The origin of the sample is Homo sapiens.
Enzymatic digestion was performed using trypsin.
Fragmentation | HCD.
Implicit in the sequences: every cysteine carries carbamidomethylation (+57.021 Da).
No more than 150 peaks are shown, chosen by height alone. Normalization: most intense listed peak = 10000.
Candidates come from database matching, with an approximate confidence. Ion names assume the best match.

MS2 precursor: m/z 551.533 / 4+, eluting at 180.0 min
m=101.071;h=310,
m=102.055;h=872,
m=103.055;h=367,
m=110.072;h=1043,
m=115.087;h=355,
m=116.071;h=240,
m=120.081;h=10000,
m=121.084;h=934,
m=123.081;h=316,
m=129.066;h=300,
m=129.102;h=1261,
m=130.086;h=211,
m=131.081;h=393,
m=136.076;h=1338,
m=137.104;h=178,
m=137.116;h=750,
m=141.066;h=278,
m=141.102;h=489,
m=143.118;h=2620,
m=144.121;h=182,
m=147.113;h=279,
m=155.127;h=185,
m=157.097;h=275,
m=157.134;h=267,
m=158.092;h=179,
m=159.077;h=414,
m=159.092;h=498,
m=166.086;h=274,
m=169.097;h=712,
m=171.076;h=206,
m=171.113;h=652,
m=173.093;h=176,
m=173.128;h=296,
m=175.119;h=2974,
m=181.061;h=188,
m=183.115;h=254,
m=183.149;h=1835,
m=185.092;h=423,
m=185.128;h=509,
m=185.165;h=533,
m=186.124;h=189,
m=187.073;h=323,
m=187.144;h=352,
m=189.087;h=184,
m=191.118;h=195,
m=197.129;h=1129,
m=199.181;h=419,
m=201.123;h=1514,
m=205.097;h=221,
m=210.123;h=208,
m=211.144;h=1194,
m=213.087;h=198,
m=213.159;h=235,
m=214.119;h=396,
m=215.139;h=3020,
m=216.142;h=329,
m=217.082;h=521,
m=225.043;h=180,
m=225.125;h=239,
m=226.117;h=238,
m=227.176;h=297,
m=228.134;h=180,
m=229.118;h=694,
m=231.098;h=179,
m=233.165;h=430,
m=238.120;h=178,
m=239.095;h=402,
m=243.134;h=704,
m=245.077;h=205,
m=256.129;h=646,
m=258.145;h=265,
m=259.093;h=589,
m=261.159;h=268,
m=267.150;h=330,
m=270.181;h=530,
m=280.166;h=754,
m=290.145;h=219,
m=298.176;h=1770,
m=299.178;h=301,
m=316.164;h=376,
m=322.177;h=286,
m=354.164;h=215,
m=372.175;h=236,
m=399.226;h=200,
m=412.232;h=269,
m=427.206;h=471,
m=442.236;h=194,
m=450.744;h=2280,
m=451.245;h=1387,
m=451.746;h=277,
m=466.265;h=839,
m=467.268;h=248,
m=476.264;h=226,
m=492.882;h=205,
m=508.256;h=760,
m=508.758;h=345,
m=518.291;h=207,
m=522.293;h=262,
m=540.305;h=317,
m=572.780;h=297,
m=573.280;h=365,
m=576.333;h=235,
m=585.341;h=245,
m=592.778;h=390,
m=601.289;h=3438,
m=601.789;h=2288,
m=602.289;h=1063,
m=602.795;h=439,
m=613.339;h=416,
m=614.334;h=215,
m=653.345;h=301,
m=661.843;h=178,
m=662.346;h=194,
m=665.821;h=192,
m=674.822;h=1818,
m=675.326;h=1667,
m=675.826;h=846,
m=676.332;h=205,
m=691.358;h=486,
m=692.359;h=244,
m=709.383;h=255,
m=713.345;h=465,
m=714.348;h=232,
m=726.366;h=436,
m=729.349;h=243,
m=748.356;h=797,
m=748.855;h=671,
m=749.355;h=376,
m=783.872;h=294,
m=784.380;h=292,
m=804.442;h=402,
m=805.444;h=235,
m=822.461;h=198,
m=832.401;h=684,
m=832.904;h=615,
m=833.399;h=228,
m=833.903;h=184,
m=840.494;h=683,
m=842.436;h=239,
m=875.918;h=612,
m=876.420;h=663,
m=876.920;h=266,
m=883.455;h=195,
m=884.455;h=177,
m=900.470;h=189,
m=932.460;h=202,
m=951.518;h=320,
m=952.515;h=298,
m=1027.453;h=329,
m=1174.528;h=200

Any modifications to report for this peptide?
The answer is no.

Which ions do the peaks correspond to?
a1 102.055
imm H 110.072
imm F 120.081
imm F 13C 121.084
internal PA-CO 141.102
internal GI-CO 143.118
internal GI-CO 13C 144.121
internal SP-CO 157.097
y1-NH3 158.092
internal GE-CO 159.077
internal PA 169.097
internal GI 171.113
internal LS-CO 173.128
y1 175.119
internal LS-H2O 183.115
internal LP-CO 183.149
internal SP 185.092
internal GE 187.073
internal LS 201.123
internal FG 205.097
internal LP 211.144
a2 215.139
a2 13C 216.142
internal ED-CO 217.082
b2-H2O 225.125
internal IF-CO 233.165
internal SPA-H2O 238.120
b2 243.134
internal ED 245.077
internal SPA 256.129
internal IF 261.159
internal PLS-H2O 280.166
y2 290.145
internal PLS 298.176
internal PLS 13C 299.178
internal PAF 316.164
b3-H2O 322.177
y3 427.206
y7++ 450.744
y7++ 13C 451.245
y7++ 13C2 451.746
internal PLSPA 466.265
internal PLSPA 13C 467.268
y8++ 508.256
y8++ 13C 508.758
b5-H2O 522.293
b5 540.305
y9++ 572.780
y9++ 13C 573.280
y10-NH3++ 592.778
y10++ 601.289
y10++ 13C 601.789
y10++ 13C2 602.289
y10++ 13C3 602.795
y11-H2O++ 665.821
y11++ 674.822
y11++ 13C 675.326
y11++ 13C2 675.826
y11++ 13C3 676.332
y5-NH3 713.345
y5-NH3 13C 714.348
y12++ 748.356
y12++ 13C 748.855
y12++ 13C2 749.355
y13++ 783.872
y13++ 13C 784.380
y14++ 832.401
y14++ 13C 832.904
y14++ 13C2 833.399
y14++ 13C3 833.903
y15++ 875.918
y15++ 13C 876.420
y15++ 13C2 876.920
y7-NH3 883.455
y7-NH3 13C 884.455
y16++ 932.460

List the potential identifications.
ELPLSPAFFGEDGIFRHDR (99%)

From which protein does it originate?
Pre-B-cell leukemia transcription factor-interacting protein 1 (PBXIP1, Q96AQ6), residues 635 to 653.

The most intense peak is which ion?
m/z: 120.081 | Ion: imm F | Description: the immonium ion of phenylalanine